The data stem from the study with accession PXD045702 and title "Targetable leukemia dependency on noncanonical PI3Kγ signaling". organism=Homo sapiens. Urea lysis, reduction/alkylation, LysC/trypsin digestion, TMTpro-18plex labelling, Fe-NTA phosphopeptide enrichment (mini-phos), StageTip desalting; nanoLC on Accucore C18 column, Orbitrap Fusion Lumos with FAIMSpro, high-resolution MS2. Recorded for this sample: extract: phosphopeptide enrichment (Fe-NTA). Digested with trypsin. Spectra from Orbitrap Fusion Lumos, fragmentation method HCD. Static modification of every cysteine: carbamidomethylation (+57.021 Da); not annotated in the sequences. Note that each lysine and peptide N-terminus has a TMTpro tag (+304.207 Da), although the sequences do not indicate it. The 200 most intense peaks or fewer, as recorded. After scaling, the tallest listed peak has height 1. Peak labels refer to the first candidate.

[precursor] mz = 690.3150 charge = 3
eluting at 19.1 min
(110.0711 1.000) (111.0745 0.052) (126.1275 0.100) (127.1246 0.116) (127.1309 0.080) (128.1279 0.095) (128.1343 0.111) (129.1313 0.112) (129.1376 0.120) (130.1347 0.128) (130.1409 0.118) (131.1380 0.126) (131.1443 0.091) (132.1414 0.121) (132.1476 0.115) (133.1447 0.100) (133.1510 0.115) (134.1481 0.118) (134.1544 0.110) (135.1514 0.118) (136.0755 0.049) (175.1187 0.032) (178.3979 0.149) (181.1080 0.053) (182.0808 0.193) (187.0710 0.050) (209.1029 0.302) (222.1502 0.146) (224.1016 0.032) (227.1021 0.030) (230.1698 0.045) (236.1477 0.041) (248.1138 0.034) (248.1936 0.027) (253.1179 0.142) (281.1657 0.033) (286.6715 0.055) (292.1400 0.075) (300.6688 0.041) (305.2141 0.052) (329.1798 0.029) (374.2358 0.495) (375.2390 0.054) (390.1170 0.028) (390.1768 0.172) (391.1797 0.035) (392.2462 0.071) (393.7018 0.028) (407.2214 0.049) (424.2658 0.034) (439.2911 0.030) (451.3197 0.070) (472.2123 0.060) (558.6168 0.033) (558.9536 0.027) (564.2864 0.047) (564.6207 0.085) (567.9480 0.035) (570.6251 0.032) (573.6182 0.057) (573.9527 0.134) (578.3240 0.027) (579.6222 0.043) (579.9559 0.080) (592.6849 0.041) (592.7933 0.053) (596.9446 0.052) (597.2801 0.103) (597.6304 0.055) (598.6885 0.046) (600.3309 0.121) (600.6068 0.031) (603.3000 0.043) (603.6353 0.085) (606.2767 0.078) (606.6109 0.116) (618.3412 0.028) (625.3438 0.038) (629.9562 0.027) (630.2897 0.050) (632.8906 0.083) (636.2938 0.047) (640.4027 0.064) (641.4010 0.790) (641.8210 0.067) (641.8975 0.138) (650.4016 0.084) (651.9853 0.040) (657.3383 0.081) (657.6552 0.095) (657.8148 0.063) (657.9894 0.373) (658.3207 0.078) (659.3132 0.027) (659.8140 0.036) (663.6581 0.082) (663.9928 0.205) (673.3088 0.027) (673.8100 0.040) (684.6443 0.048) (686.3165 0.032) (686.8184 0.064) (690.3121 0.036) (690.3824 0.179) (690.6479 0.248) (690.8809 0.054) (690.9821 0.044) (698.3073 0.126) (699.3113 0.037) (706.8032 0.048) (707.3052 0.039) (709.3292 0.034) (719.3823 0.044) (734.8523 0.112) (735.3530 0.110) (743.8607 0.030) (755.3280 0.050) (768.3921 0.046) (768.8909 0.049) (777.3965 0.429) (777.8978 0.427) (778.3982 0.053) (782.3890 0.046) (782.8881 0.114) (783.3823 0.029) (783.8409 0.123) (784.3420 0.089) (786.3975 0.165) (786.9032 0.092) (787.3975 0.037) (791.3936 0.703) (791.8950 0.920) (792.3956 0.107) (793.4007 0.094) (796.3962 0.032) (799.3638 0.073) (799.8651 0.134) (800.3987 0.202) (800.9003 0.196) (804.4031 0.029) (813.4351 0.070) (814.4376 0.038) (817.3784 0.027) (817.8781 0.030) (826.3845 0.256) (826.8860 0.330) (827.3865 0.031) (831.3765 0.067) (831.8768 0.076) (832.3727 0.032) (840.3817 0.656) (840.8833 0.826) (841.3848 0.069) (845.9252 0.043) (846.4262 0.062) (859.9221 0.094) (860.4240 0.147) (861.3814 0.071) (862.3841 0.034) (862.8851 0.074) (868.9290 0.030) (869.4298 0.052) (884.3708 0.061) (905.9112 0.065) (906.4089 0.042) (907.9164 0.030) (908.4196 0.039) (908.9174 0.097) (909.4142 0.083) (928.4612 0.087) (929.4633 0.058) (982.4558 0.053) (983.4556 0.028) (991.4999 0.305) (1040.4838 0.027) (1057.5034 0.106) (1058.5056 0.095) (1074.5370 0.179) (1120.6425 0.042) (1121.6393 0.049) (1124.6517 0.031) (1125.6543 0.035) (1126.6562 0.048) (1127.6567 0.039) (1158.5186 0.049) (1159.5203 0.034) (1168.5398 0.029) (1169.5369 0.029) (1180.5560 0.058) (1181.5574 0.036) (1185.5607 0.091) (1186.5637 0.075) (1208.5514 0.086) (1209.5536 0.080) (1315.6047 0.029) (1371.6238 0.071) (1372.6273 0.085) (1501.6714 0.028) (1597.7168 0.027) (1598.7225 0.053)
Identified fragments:
- y1, 182.0808
- y2, 253.1179
- y3, 390.1768
- y6, 657.3383
- y7, 813.4351
- y7^2+, 407.2214
- y8, 928.4612
- y9, 1057.5034
- y10, 1185.5607
- y12, 1371.6238
- y12^2+, 686.3165
- y14, 1597.7168
- y14^2+, 799.3638
- b1, 472.2123
- b3, 698.3073
- b4, 755.3280
- b5, 884.3708
- b9^2+, 706.8032
- b11^2+, 783.8409
- b12^2+, 840.3817
- b13^2+, 908.9174
- y9-NH3, 1040.4838
- y10-NH3, 1168.5398
- b3-H3PO4, 600.3309
- b5-H3PO4, 786.3975
- b8-H3PO4, 1158.5186
- b11-H3PO4^2+, 734.8523
- b12-H3PO4^2+, 791.3936
- b12-H2O^2+, 831.3765
- b12-NH3^2+, 831.8768
- b13-H3PO4^2+, 859.9221
- precursor-H3PO4^3+, 657.6552
- precursor-NH3^3+, 684.6443
- precursor^3+, 690.3121
- RPGL internal, 424.2658
- immonium H, 110.0711
- immonium Y, 136.0755
- whole tag, 305.2141
- reporter ion, 126.1275
- reporter ion, 127.1246
- reporter ion, 127.1309
- reporter ion, 128.1279
- reporter ion, 128.1343
- reporter ion, 129.1313
- reporter ion, 129.1376
- reporter ion, 130.1347
- reporter ion, 130.1409
- reporter ion, 131.1380
- reporter ion, 131.1443
- reporter ion, 132.1414
- reporter ion, 132.1476
- reporter ion, 133.1447
- reporter ion, 133.1510
- reporter ion, 134.1481
- reporter ion, 134.1544
- reporter ion, 135.1514
- immonium H isotope, 111.0745
- y3 isotope, 391.1797
- b3 isotope, 699.3113
- b9^2+ isotope, 707.3052
- b11-H3PO4^2+ isotope, 735.3530
- b11^2+ isotope, 784.3420
- b5-H3PO4 isotope, 787.3975
- b12-H3PO4^2+ isotope, 791.8950
- b12-H3PO4^2+ 2nd isotope, 792.3956
- y14^2+ isotope, 799.8651
- y7 isotope, 814.4376
- b12-NH3^2+ isotope, 832.3727
- b12^2+ isotope, 840.8833
- b12^2+ 2nd isotope, 841.3848
- b13-H3PO4^2+ isotope, 860.4240
- b13^2+ isotope, 909.4142
- y8 isotope, 929.4633
- y9 isotope, 1058.5056
- b8-H3PO4 isotope, 1159.5203
- y10-NH3 isotope, 1169.5369
- y10 isotope, 1186.5637
- y12 isotope, 1372.6273
Proposed peptide: S[+79.9663]PEGEQEDRPGLHAY
Chance of being right: 99%
PTMs: phosphorylation on S1
Elemental formula: C79[13C]7H131N22[15N]2O33P
Theoretical neutral mass: 2067.9224 Da
Backbone bonds with an ion: 12 of 14
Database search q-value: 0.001
Organism: Homo sapiens
Neutral mass: 2067.923 Da
Cleavage: one end was not made by the enzyme
Residues the ladder does not order: P2-E3, P10-G11